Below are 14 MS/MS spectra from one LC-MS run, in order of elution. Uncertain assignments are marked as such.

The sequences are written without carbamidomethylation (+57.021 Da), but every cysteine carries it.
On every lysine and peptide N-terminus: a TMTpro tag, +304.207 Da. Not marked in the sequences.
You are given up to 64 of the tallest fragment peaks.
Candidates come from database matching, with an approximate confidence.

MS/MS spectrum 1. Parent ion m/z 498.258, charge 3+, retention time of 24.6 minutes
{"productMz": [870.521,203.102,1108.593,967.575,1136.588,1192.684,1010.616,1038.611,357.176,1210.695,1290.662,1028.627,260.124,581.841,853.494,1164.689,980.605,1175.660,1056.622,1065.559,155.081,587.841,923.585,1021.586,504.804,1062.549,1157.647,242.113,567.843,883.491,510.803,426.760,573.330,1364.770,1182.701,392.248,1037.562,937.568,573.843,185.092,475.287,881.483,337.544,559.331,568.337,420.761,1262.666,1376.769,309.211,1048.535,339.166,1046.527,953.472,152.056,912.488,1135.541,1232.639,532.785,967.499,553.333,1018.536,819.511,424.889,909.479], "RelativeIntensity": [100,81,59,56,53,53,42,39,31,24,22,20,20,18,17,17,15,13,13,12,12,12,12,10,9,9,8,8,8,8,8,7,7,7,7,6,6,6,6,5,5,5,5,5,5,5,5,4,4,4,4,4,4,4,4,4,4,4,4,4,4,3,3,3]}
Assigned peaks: 203.102: y(2) +PS, 260.124: y(3) +G, 357.176: y(4) +P, 309.211: b(2)++ +RR, 1065.559: b(6), 1136.588: b(7) +A, 1290.662: b(9) +PG, 185.092: y(2)-H2O, 242.113: y(3)-H2O, 339.166: y(4)-H2O, 392.248: b(4)-H3PO4++, 870.521: b(5)-H3PO4, 967.575: b(6)-H3PO4, 1038.611: b(7)-H3PO4, 568.337: b(8)-H3PO4++, 1192.684: b(9)-H3PO4, 1037.562: a(6), 1108.593: a(7), 1262.666: a(9), 155.081: internal-PG
Peptide candidates:
#1 RRPS[Phospho]SPAPGPS: 70%
#2 RRPSS[Phospho]PAPGPS: 30%
The doubt is over which residue is modified.

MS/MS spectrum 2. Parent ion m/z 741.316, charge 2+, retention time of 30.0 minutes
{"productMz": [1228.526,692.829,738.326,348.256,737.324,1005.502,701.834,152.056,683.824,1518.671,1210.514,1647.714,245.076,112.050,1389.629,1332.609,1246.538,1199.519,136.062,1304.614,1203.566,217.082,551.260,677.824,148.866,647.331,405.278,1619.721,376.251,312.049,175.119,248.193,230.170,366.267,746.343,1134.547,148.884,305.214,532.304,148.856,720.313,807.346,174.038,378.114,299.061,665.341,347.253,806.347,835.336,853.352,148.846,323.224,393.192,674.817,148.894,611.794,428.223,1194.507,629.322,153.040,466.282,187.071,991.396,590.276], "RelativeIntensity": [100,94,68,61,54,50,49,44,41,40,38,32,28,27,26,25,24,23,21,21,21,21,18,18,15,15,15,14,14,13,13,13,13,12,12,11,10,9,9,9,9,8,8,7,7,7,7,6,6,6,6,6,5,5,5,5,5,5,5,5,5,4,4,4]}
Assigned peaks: 175.119: y(1) +R, 393.192: y(3) +MS, 551.260: y(5) +GT, 737.324: y(7) +GE, 376.251: b(1) +A, 532.304: b(3)-H3PO4, 647.331: b(4)-H3PO4, 348.256: a(1), 305.214: tag ion
Peptide candidates:
#1 ASS[Phospho]DGEGTMSR: 55%
#2 AS[Phospho]SDGEGTMSR: 30%
The doubt is over which residue is modified.

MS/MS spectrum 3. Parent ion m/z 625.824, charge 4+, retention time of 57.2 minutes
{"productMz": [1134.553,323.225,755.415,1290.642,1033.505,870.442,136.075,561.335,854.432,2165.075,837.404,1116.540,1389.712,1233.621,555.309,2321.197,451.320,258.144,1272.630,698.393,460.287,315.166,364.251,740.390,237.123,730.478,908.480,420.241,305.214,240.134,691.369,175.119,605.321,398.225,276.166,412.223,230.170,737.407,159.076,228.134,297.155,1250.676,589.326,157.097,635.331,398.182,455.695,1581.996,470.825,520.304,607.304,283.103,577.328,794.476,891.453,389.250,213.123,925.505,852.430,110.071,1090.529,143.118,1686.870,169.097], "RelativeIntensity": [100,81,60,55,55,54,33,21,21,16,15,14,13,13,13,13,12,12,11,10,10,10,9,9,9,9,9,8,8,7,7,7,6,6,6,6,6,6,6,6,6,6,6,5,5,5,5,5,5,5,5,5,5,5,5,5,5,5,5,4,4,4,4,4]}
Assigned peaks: -
Peptide candidates: no confident match

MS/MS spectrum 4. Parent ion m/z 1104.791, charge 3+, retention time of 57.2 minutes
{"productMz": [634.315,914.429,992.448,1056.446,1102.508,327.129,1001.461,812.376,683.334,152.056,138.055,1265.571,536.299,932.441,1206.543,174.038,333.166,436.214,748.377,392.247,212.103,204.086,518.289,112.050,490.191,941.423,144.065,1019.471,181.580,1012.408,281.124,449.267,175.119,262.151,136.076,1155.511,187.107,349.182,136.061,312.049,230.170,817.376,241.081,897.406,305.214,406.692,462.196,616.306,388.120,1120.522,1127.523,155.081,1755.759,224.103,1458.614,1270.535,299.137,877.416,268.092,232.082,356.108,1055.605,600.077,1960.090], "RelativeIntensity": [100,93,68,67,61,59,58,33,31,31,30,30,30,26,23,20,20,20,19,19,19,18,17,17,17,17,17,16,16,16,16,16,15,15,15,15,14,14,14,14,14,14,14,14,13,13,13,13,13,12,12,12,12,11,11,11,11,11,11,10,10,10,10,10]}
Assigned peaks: 175.119: y(1) +R, 262.151: y(2) +S, 349.182: y(3) +S, 436.214: y(4) +S, 634.315: y(6) +PT, 1012.408: y(9) +PNS[Phospho], 392.247: b(1) +S, 449.267: b(2) +G, 536.299: b(3) +S, 683.334: b(4) +M[Oxidation], 812.376: b(5) +E, 941.423: b(6) +E, 1056.446: b(7) +D, 1155.511: b(8) +V, 1270.535: b(9) +D, 1458.614: b(11) +TS, 616.306: y(6)-H2O, 817.376: y(8)-H3PO4, 914.429: y(9)-H3PO4, 1001.461: y(10)-H3PO4, 1102.508: y(11)-H3PO4, 1265.571: y(12)-H3PO4, 518.289: b(3)-H2O, 748.377: b(5)-CH4SO, 877.416: b(6)-CH4SO, 992.448: b(7)-CH4SO, 1206.543: b(9)-CH4SO, 1127.523: a(8), 155.081: internal-PG, 212.103: internal-PN, 327.129: internal-PGGD, 490.191: internal-PGGDY, 136.076: imm. Y, 305.214: tag ion
Peptide candidates:
#1 SGSM[Oxidation]EEDVDTSPGGDYYTSPNS[Phospho]PTSSSR via the M+2 peak: 98%
Explained intensity: 68%
Bonds covered: 16 of 27

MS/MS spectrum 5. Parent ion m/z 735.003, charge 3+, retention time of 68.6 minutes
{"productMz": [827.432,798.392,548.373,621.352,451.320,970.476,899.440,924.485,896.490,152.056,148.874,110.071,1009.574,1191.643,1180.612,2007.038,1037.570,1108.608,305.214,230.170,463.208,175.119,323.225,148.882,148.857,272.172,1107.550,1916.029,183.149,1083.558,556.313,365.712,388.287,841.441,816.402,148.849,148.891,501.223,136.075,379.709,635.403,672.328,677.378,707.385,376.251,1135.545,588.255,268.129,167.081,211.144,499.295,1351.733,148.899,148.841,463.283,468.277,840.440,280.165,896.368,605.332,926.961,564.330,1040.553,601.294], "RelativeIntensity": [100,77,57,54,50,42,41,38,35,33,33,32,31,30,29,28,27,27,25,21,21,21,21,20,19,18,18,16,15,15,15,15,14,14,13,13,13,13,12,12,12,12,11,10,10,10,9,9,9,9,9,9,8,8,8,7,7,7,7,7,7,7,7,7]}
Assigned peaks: 451.320: y(1) +K, 379.709: y(3)++ +FC, 463.208: y(4)++ +S[Phospho], 376.251: b(1) +A, 463.283: b(2) +S, 564.330: b(3) +T, 621.352: b(4) +G, 827.432: y(4)-H3PO4, 110.071: imm. H, 305.214: tag ion
Peptide candidates:
#1 ASTGGHQSSCS[Phospho]FCK via the M+1 peak: 30%
#2 ASTGGHQS[Phospho]SCSFCK via the M+1 peak: 10%
#3 ASTGGHQSS[Phospho]CSFCK via the M+1 peak: 5%
#4 something else: 55%
The doubt is over which residue is modified.

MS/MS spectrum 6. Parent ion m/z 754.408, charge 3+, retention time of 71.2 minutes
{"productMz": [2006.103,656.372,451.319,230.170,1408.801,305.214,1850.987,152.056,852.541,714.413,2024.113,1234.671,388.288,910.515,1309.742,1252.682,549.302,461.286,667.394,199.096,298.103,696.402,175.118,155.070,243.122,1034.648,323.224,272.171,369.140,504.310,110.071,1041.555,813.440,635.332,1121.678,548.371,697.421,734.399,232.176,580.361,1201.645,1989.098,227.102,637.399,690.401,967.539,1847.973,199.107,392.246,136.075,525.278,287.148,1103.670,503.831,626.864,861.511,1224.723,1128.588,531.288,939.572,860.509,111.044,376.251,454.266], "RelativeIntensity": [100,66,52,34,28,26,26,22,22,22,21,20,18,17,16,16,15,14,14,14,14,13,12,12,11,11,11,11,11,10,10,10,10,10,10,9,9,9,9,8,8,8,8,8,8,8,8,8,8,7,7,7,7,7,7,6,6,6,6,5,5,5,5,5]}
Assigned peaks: 451.319: y(1) +K, 580.361: y(2) +E, 667.394: y(3) +S, 910.515: y(6) +GVS, 1041.555: y(7) +M, 1128.588: y(8) +S, 852.541: b(2) +KD, 461.286: b(3)-H3PO4++, 1034.648: b(4)-H3PO4, 1121.678: b(5)-H3PO4, 1201.645: b(5)-H2O, 626.864: b(6)-H3PO4++, 1309.742: b(7)-H3PO4, 1408.801: b(8)-H3PO4, 305.214: tag ion
Peptide candidates:
#1 KDS[Phospho]LSMGVSSEK via the M+1 peak: 98%
Explained intensity: 27%
Bonds covered: 7 of 11

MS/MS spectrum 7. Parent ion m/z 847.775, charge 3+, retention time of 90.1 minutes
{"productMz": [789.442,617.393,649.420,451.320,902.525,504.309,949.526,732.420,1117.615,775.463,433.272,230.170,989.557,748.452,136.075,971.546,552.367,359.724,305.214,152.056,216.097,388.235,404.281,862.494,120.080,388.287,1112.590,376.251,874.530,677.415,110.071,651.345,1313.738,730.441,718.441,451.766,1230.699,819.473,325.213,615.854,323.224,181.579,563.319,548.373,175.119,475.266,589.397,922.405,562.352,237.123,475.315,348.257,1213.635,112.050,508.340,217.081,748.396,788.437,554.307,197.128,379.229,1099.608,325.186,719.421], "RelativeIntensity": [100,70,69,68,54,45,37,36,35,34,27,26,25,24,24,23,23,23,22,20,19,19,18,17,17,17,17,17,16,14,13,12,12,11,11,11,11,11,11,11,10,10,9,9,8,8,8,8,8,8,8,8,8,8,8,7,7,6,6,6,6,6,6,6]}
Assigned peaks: 451.320: y(1) +K, 552.367: y(2) +T, 649.420: y(3) +P, 325.213: y(3)++, 433.272: b(1) +Q, 504.309: b(2) +A, 617.393: b(3) +L, 732.420: b(4) +N[Deamidated], 789.442: b(5) +G, 902.525: b(6) +L, 989.557: b(7) +S, 1117.615: b(8) +Q, 1230.699: b(9) +L, 718.441: y(4)-H2O, 719.421: y(4)-NH3, 359.724: y(4)-H2O++, 775.463: y(5)-H2O, 388.235: y(5)-H2O++, 862.494: y(6)-H2O, 949.526: y(7)-H3PO4, 475.266: y(7)-H3PO4++, 1112.590: y(8)-H3PO4, 1213.635: y(9)-H3PO4, 971.546: b(7)-H2O, 1099.608: b(8)-H2O, 1313.738: b(10)-H2O, 589.397: a(3), 874.530: a(6), 216.097: internal-SQ, 136.075: imm. Y, 305.214: tag ion
Peptide candidates:
#1 QALN[Deamidated]GLSQLTYS[Phospho]SGSPTK: 90%
Explained intensity: 71%
Bonds covered: 12 of 17

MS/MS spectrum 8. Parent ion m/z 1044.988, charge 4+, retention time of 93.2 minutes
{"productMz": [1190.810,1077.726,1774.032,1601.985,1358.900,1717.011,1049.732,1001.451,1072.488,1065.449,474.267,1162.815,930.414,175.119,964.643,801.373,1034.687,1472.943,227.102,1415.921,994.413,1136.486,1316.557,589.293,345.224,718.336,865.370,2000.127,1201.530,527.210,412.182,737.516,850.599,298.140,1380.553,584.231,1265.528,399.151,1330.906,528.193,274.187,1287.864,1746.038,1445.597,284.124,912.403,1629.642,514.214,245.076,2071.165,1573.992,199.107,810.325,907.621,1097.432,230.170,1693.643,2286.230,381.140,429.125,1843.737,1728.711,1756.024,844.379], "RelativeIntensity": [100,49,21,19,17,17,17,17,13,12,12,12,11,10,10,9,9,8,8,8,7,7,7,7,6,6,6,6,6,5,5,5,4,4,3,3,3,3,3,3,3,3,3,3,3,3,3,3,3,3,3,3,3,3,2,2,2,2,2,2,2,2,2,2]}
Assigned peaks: 175.119: y(1) +R, 274.187: y(2) +V, 345.224: y(3) +A, 474.267: y(4) +E, 589.293: y(5) +D, 718.336: y(6) +E, 865.370: y(7) +M[Oxidation], 994.413: y(8) +E, 1065.449: y(9) +A, 1136.486: y(10) +A, 1265.528: y(11) +E, 1380.553: y(12) +D, 737.516: b(1) +K, 850.599: b(2) +L, 907.621: b(3) +G, 964.643: b(4) +G, 1077.726: b(5) +L, 1190.810: b(6) +L, 1287.864: b(7) +P, 1358.900: b(8) +A, 1415.921: b(9) +G, 1472.943: b(10) +G, 1601.985: b(11) +E, 1717.011: b(12) +N[Deamidated], 1774.032: b(13) +G, 2000.127: b(15) +PE, 2071.165: b(16) +A, 801.373: y(7)-CH4SO, 930.414: y(8)-CH4SO, 1001.451: y(9)-CH4SO, 1072.488: y(10)-CH4SO, 1201.530: y(11)-CH4SO, 1316.557: y(12)-CH4SO, 1445.597: y(13)-CH4SO, 1693.643: y(15)-H3PO4, 1756.024: b(13)-H2O, 1049.732: a(5), 1162.815: a(6), 1330.906: a(8), 1573.992: a(11), 1746.038: a(13), 199.107: internal-PE-CO, 227.102: internal-PE, 245.076: internal-EN[Deamidated], 284.124: internal-GPE, 298.140: internal-PEA, 399.151: internal-EN[Deamidated]GP, 412.182: internal-PAGGE, 514.214: internal-PEATD, 527.210: internal-PAGGEN[Deamidated]
Peptide candidates:
#1 KLGGLLPAGGEN[Deamidated]GPEATDVS[Phospho]DEDEAAEM[Oxidation]EDEAVR: 90%
Explained intensity: 92%
Bonds covered: 27 of 33

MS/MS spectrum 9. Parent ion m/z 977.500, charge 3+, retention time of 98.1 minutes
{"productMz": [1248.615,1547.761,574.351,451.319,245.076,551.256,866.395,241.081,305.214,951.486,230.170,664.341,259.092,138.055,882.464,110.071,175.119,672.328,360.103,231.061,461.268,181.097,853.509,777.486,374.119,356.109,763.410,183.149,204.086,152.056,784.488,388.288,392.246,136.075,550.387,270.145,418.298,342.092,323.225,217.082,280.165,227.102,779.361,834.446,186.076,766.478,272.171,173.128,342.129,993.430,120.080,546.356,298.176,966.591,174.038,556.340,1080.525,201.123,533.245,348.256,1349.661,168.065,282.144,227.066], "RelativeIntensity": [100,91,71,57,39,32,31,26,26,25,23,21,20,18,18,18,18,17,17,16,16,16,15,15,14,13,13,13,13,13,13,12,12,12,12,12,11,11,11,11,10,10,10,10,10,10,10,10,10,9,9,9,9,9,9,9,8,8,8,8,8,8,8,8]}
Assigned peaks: 175.119: y(1) +R, 779.361: y(9), 866.395: y(10) +S, 1080.525: y(12) +TL, 1248.615: y(14) +PA, 1349.661: y(15) +T, 1547.761: y(17) +PT, 392.246: b(1) +S, 672.328: b(3) +S[Phospho]L, 882.464: b(5) +PI, 461.268: b(2)-H3PO4, 574.351: b(3)-H3PO4, 784.488: b(5)-H3PO4, 951.486: b(6)-H2O, 270.145: internal-ATP, 280.165: internal-PIS-H2O, 298.176: internal-PIS, 305.214: tag ion
Peptide candidates:
#1 SS[Phospho]LPISLQATPTTPATLSASSSAGGSR via the M+1 peak: 85%
#2 something else: 15%
Explained intensity: 43%
Bonds covered: 10 of 26

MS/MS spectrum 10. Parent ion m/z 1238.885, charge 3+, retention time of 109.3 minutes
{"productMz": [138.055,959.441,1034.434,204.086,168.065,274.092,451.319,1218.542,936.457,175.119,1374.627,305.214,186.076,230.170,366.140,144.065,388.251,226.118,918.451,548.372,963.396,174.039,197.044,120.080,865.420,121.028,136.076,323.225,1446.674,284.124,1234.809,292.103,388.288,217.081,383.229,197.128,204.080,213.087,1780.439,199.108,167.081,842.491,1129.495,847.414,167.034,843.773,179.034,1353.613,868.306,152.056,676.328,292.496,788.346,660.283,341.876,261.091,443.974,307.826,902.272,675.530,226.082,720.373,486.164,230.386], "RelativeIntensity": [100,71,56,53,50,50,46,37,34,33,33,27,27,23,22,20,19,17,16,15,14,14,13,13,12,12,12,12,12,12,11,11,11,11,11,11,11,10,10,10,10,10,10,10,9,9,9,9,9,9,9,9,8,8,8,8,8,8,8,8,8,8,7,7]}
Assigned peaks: 175.119: y(1) +R, 676.328: y(6), 959.441: y(9) +PGE, 1218.542: y(11) +CV, 1374.627: y(13) +GV, 963.396: b(6), 1034.434: b(7) +A, 788.346: y(7)-NH3, 865.420: b(6)-H3PO4, 936.457: b(7)-H3PO4, 284.124: internal-DAP, 305.214: tag ion
Peptide candidates:
#1 S[Phospho]SSTTDAPTSSSVMEIACAAGVCVPGEEATAER via the M+2 peak: 15%
#2 SS[Phospho]STTDAPTSSSVMEIACAAGVCVPGEEATAER via the M+2 peak: 15%
#3 SSS[Phospho]TTDAPTSSSVMEIACAAGVCVPGEEATAER via the M+2 peak: 10%
#4 SSST[Phospho]TDAPTSSSVMEIACAAGVCVPGEEATAER via the M+2 peak: 5%
#5 something else: 55%
The doubt is over which residue is modified.

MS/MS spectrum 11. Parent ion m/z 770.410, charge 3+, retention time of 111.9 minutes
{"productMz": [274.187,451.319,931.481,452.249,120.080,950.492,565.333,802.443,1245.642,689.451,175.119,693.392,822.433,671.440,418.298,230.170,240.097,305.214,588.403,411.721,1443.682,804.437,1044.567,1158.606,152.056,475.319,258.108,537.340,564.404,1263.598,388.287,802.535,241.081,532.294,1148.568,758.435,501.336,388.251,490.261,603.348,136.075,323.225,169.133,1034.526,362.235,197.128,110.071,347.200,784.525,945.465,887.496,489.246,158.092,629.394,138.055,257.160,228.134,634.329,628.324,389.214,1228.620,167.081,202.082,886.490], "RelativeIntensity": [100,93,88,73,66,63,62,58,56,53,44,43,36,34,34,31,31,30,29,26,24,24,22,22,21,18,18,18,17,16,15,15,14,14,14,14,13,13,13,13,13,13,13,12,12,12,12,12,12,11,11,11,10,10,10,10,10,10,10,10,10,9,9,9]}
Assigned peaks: 175.119: y(1) +R, 634.329: y(4) +QW[Dioxidation]L, 804.437: y(6) +VA, 1034.526: y(8) +TE, 1148.568: y(9) +N, 1263.598: y(10) +D, 362.235: b(1) +G, 475.319: b(2) +L, 588.403: b(3) +L, 689.451: b(4) +T, 802.535: b(5) +I, 158.092: y(1)-NH3, 489.246: y(3)-NH3, 1443.682: y(12)-CH4SO, 671.440: b(4)-H2O, 784.525: b(5)-H2O, 305.214: tag ion
Peptide candidates:
#1 GLLTIPM[Oxidation]DNTEVAQW[Dioxidation]LR: 85%
#2 something else: 15%
Explained intensity: 22%
Bonds covered: 11 of 16

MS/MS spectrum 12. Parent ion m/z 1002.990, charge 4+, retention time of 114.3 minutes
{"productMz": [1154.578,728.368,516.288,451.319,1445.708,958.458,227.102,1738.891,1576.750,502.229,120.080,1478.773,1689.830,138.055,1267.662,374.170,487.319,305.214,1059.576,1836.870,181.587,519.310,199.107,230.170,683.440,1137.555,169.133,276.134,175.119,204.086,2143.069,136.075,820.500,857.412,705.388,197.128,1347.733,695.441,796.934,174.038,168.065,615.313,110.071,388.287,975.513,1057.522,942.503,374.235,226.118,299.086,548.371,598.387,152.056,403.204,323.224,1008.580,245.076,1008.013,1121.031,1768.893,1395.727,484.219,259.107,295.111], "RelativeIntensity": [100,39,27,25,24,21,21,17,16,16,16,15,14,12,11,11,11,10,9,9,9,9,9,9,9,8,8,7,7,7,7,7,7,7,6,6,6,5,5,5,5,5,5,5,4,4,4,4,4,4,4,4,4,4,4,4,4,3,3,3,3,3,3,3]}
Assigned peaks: 175.119: y(1) +R, 403.204: y(3) +NN, 516.288: y(4) +I, 728.368: y(6) +PD, 857.412: y(7) +E, 958.458: y(8) +T, 1057.522: y(9) +V, 1154.578: y(10) +P, 1267.662: y(11) +L, 1395.727: y(12) +Q, 1768.893: y(15) +PEF, 1445.708: b(10), 1576.750: b(11) +M, 1689.830: b(12) +L, 1836.870: b(13) +M[Oxidation], 1137.555: y(10)-NH3, 487.319: b(2)-H3PO4, 683.440: b(4)-H3PO4, 820.500: b(5)-H3PO4, 1008.580: b(7)-H3PO4, 1347.733: b(10)-H3PO4, 1478.773: b(11)-H3PO4, 1738.891: b(13)-H3PO4, 169.133: internal-PV-CO, 197.128: internal-PV, 199.107: internal-PE-CO, 226.118: internal-PQ, 227.102: internal-PE, 276.134: internal-FQ, 295.111: internal-M[Oxidation]F, 374.170: internal-PEF, 502.229: internal-QPEF, 615.313: internal-PEFQL, 110.071: imm. H, 120.080: imm. F, 305.214: tag ion
Peptide candidates:
#1 S[Phospho]LPVHTSPQNMLM[Oxidation]FQQPEFQLPVTEPDINNR via the M+1 peak: 90%
Explained intensity: 74%
Bonds covered: 15 of 30

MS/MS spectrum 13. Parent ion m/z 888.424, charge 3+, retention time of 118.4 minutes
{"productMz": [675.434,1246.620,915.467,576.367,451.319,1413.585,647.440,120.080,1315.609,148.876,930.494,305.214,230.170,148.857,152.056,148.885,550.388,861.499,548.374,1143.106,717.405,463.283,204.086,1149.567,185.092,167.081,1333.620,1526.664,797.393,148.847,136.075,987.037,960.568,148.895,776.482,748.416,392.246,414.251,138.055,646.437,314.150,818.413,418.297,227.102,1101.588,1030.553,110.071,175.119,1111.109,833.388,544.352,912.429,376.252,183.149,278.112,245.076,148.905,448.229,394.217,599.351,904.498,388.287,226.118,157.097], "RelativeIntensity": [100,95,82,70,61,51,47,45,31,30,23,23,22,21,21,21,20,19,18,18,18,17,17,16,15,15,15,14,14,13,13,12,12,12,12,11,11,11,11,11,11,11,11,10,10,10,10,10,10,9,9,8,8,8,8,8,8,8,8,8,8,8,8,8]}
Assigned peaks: 175.119: y(1) +R, 448.229: y(3) +WS, 392.246: b(1) +S, 463.283: b(2) +A, 576.367: b(3) +L, 675.434: b(4) +V, 776.482: b(5) +T, 818.413: y(7)-H3PO4, 915.467: y(8)-H3PO4, 1149.567: y(10)-H3PO4, 1246.620: y(11)-H3PO4, 548.374: a(3), 647.440: a(4), 120.080: imm. F, 305.214: tag ion
Peptide candidates:
#1 SALVTS[Phospho]SSSLPSFPS[Phospho]TLSWSR via the M+2 peak: 15%
#2 SALVTS[Phospho]SSSLPSFPSTLS[Phospho]WSR via the M+2 peak: 15%
#3 SALVTS[Phospho]SSSLPSFPST[Phospho]LSWSR via the M+2 peak: 5%
#4 SALVTSS[Phospho]SSLPSFPS[Phospho]TLSWSR via the M+2 peak: 5%
#5 something else: 60%
The doubt is over which residue is modified.

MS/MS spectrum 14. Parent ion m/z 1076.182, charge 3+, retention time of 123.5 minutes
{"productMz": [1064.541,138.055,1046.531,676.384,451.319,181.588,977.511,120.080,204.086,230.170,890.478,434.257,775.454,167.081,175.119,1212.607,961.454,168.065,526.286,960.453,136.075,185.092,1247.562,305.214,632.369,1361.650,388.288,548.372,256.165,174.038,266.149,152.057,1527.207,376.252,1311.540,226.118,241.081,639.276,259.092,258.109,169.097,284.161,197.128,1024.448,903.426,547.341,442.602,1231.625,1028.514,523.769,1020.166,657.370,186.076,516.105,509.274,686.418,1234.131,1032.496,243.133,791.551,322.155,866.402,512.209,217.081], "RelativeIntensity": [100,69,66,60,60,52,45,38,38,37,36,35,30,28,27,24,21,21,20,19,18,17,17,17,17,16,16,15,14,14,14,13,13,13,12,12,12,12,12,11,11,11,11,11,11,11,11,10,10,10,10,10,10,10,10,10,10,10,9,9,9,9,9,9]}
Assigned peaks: 175.119: y(1) +R, 322.155: y(2) +M[Oxidation], 434.257: b(1) +E, 547.341: b(2) +I, 676.384: b(3) +E, 775.454: b(4) +V, 890.478: b(5) +D, 977.511: b(6) +S, 1064.541: b(7) +S, 1024.448: y(9)-H3PO4, 1046.531: b(7)-H2O, 266.149: internal-PSV-H2O, 284.161: internal-PSV, 526.286: internal-PSVLE, 120.080: imm. F, 305.214: tag ion
Peptide candidates:
#1 EIEVDSSPSVLEILDTAGTEQFAS[Phospho]M[Oxidation]R via the M+2 peak: 45%
#2 EIEVDSSPSVLEILDTAGT[Phospho]EQFASM[Oxidation]R via the M+2 peak: 20%
#3 EIEVDSSPS[Phospho]VLEILDTAGTEQFASM[Oxidation]R via the M+2 peak: 10%
#4 EIEVDSSPSVLEILDT[Phospho]AGTEQFASM[Oxidation]R via the M+2 peak: 10%
#5 something else: 15%
The doubt is over which residue is modified.

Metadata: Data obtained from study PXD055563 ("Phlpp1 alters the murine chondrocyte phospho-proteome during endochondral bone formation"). organism=Mus musculus. The study asks whether the phosphatases Phlpp1 and Phlpp2 regulate endochondral ossification and how their loss changes chondrocyte signaling. Chondrocytes from wild type, Phlpp1-/-, Phlpp2-/- and Phlpp1/2 double knockout mice were profiled by TMTpro-multiplexed total and phospho-proteomics, alongside transcriptomics. Cell lysis in SDS/TEAB, S-trap trypsin digestion, TMTpro labelling, basic pH fractionation into 12 concatenated fractions; part analysed as total proteome, rest Fe-NTA phosphopeptide enriched; nanoLC C18 120 min gradient, Orbitrap Eclipse DDA. The sample: material: chondrocytes; extract: phosphopeptide enriched (Fe-NTA); fraction: 02. Proteins were proteolysed with trypsin.